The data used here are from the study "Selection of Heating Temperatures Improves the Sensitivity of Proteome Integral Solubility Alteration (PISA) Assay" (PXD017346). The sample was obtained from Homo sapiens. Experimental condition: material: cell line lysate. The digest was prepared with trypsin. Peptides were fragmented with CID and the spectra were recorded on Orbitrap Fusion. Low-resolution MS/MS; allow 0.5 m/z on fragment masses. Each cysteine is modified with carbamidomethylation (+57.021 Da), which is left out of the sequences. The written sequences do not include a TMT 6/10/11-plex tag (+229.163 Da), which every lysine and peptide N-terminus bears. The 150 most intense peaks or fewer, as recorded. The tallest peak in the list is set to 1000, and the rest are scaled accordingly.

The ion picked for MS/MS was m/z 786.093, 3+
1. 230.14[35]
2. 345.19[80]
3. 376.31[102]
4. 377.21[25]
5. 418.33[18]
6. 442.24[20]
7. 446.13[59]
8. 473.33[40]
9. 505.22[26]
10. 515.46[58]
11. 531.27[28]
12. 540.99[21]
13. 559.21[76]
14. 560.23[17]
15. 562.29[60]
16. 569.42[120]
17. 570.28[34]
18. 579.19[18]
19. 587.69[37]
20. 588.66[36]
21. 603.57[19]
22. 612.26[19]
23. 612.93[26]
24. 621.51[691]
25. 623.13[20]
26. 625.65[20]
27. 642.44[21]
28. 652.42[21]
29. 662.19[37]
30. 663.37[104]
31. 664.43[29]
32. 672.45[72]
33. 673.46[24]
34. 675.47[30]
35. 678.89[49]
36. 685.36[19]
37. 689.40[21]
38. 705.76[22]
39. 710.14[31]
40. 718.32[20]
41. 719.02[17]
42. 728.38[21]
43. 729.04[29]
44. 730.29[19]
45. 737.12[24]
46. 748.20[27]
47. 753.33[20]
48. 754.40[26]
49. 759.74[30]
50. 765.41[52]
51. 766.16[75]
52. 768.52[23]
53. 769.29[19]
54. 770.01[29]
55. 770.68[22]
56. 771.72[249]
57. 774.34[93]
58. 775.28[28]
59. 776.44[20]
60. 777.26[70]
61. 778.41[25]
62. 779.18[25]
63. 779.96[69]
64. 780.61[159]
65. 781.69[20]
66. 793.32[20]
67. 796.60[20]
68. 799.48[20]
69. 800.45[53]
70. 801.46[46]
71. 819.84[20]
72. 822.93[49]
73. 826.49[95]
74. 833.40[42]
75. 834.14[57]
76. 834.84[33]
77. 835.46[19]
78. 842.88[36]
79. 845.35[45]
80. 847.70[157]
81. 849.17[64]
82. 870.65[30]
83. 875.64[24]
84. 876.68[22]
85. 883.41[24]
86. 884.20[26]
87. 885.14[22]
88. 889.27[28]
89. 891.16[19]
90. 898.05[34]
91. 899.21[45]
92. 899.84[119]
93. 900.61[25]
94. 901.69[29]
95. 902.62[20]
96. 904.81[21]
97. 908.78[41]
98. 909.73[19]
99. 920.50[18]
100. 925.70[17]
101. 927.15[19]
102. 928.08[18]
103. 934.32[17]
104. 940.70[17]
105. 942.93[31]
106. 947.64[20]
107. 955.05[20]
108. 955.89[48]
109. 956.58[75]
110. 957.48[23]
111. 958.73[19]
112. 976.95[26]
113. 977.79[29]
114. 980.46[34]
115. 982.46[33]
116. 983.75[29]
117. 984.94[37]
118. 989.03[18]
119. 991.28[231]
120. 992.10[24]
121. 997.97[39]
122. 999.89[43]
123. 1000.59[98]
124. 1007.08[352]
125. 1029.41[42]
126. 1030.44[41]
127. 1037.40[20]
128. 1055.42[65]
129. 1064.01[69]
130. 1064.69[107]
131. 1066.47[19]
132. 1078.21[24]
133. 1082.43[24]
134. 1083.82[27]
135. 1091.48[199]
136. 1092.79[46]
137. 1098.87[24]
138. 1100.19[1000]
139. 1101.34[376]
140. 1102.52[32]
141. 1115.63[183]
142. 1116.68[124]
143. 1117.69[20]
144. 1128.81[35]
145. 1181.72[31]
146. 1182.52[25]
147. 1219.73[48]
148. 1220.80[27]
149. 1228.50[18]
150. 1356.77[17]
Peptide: DTILQTVDLVSQETGEK with a sodium ion in place of a proton (+21.982 Da); the site is not settled
Conf.: probable
Runners-up: nothing close
Protein match: STE20-like serine/threonine-protein kinase (SLK, Q9H2G2)
Protein's organism: Homo sapiens
Precursor neutral mass: 2355.257 Da
Labelled peaks: y9 2+ = 621.51, b12 2+ = 771.72, b16 2+ = 991.28, b8 = 1115.63, b13 2+ = 847.70, b8 M+1 = 1116.68, y14 2+ = 899.84, y4 = 663.37, y1 = 376.31, b7 = 1000.59, b1 = 345.19, b4 = 672.45, y3 = 562.29, b5 = 800.45, y10 2+ = 678.89, y7 = 1029.41, y2 = 505.22, y1 M+1 = 377.21, b4 M+1 = 673.46, y11 2+ = 728.38